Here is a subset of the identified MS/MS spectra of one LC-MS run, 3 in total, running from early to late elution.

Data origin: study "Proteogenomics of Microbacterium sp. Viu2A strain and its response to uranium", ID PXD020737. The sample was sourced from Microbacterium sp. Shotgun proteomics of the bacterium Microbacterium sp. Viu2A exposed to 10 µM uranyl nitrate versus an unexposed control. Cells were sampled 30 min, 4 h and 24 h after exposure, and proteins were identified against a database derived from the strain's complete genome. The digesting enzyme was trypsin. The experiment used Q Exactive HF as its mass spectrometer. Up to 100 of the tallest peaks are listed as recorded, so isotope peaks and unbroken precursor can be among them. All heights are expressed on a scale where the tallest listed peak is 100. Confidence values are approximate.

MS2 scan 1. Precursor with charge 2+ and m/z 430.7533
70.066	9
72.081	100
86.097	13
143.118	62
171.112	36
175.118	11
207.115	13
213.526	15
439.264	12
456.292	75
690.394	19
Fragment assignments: 70.07 (imm(P)), 72.08 (imm(V)), 86.10 (imm(L/I)), 143.12 (a2+), 171.11 (b2+), 175.12 (y1+), 439.26 (y4-NH3+), 456.29 (y4+), 690.39 (y6+)
Candidate sequences:
#1 VASFPAIR: 90%
Chemical formula: C40H65N11O10
Precursor mass error: +0.5 ppm
Stretches of unproven order: V1-A2, S3-F4, P5-I7

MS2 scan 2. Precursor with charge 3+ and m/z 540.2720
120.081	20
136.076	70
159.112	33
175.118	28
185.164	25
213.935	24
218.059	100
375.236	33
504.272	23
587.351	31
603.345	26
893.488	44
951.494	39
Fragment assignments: 120.08 (imm(F)), 175.12 (y1+), 218.06 (b2+), 375.24 (y3+), 504.27 (y4+), 603.35 (y5+), 951.49 (y8+)
Candidate sequences:
#1 GC(cam)VLTHSNFVELSR: 90%
Chemical formula: C69H111N21O22S
Precursor mass error: +0.5 ppm
Stretches of unproven order: G1-C2, V3-H6, S7-F9, L12-S13

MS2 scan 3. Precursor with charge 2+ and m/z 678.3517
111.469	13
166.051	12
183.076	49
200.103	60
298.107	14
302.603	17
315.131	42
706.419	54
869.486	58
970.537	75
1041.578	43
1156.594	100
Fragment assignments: 183.08 (b2-NH3+), 200.10 (b2+), 298.11 (b3-NH3+), 315.13 (b3+), 706.42 (y6+), 869.49 (y7+), 970.54 (y8+), 1041.58 (y9+), 1156.59 (y10+)
Candidate sequences:
#1 AQDATYFLTAVR: 90%
Chemical formula: C61H94N16O19
Precursor mass error: +0.5 ppm
Stretches of unproven order: A1-Q2, F7-R12